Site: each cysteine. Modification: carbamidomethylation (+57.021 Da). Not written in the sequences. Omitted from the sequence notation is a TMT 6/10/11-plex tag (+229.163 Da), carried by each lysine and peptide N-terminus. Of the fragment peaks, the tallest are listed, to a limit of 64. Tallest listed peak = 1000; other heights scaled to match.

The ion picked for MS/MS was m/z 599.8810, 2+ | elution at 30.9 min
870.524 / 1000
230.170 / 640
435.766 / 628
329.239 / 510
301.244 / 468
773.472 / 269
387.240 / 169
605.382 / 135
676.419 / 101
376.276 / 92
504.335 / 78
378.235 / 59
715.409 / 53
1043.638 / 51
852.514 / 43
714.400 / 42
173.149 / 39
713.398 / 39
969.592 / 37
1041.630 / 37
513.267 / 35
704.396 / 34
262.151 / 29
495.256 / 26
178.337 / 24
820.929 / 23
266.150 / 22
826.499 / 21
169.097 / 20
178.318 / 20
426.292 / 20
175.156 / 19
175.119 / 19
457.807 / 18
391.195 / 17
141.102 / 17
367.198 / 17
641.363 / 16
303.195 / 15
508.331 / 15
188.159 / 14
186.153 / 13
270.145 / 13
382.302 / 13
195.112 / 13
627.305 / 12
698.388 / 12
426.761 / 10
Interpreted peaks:
* 376.276 = y1
* 504.335 = y2
* 605.382 = y3
* 676.419 = y4
* 773.472 = y5
* 387.240 = y5(2+)
* 870.524 = y6
* 435.766 = y6(2+)
* 329.239 = b1
* 426.292 = b2
* 378.235 = y5-H2O(2+)
* 852.514 = y6-H2O
* 426.761 = y6-H2O(2+)
* 301.244 = a1
* 141.102 = internal PA-CO
* 169.097 = internal PA
* 195.112 = internal PP
* 266.150 = internal PPA
* 270.145 = internal PAT
* 367.198 = internal PPAT
* 495.256 = internal PPATQ
* 230.170 = whole tag
What it could be:
1) VPPATQK, 0.99
Modifications: only the fixed ones | Molecular formula: C49[13C]8H97N11[15N]2O14 | Precursor error: -1.0 ppm | Measured neutral mass: 1197.747 Da | Order not shown by the fragments: none

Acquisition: Biological source: Homo sapiens. The sample: material: cultured cells. Digestion protease: trypsin. Instrument and fragmentation method: Orbitrap Fusion Lumos, HCD.